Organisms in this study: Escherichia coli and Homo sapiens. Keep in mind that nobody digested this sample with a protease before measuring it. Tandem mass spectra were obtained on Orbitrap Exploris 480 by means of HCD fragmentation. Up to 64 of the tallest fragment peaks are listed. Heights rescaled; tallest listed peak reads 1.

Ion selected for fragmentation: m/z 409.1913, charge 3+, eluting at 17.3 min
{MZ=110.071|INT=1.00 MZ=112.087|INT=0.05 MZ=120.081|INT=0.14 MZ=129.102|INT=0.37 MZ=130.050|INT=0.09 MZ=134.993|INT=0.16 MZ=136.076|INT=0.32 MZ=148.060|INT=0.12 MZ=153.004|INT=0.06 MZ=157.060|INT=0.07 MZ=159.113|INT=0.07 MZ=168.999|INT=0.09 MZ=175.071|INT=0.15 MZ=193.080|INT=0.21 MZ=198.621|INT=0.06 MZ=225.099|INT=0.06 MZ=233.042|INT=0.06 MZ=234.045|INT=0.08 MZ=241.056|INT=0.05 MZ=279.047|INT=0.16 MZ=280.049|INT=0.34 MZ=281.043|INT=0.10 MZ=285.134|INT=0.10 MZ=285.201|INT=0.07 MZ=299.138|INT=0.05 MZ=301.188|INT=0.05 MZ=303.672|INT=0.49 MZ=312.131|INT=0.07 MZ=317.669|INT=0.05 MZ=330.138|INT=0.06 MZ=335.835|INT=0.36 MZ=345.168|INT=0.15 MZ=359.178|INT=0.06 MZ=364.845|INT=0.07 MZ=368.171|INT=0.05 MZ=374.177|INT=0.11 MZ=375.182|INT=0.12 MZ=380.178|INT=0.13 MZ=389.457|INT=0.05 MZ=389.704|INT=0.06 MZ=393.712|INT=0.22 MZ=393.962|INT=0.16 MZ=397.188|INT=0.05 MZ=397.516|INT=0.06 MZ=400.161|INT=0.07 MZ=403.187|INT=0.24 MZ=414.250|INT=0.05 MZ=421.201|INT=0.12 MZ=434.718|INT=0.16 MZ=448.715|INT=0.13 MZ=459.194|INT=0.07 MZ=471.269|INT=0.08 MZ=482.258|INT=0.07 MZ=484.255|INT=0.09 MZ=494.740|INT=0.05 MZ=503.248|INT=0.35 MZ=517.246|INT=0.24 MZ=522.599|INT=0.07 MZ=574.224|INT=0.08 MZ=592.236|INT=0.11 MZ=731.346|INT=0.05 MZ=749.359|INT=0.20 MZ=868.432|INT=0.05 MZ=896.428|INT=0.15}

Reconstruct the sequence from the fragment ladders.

Precursor record: m/z 409.1913 | charge 3+ | neutral mass 1224.552 Da.

y ladder, read from the C-terminal end, beginning with water plus a proton (19.018):
y2 193.080: +174.062 = a gap consistent with A + C, or S + S
y3 330.138: +137.058 = H
y5 592.236: +262.098 = a gap consistent with D + F, or M + M
Step from the final y ion to the whole peptide (MH+): 633.32 = a gap, left open

The b series is read from the N-terminus and starts from a proton (1.007):
b2 285.201: +284.194 = a gap consistent with K + R
b3 414.250: +129.049 = E
b4 471.269: +57.019 = G
b6 749.359: +278.090 = a gap consistent with D + Y, or F + M, or M + M(+15.99)
b7 896.428: +147.069 = F
How far from the last b ion to MH+ minus water? 311.12 = a gap, left open

Joining the ladders at b 471.269 and y 592.236: 163.06 = Y
Joining the ladders at b 749.359 and y 592.236: 115.03 = D

Partial sequence: [gap 284.194]EGYDFH[gap 174.062].

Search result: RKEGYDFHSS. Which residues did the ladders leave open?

Gap 284.194 -> RK (284.196)
Gap 174.062 -> SS (174.064)
Whole peptide: calculated 1224.552 Da, measured 1224.552.

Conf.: 99%
Assignments:
imm(H)	110.07
imm(Y)	136.08
p-H2O+++	403.19
b8++	517.25
y2	193.08
b6	749.36
b7	896.43
y2-H2O	175.07
imm(F)	120.08
b7++	448.72
b6++	375.18
y5	592.24
int FH	285.13
y5-H2O	574.22
b4	471.27
int DFH	400.16
b2	285.20
y3-H2O	312.13
y4-H2O	459.19
y3	330.14
b3-H2O++	198.62
int HS	225.10
b6-H2O	731.35
b3	414.25
a7	868.43
imm(R-NH3)	112.09
b5++	317.67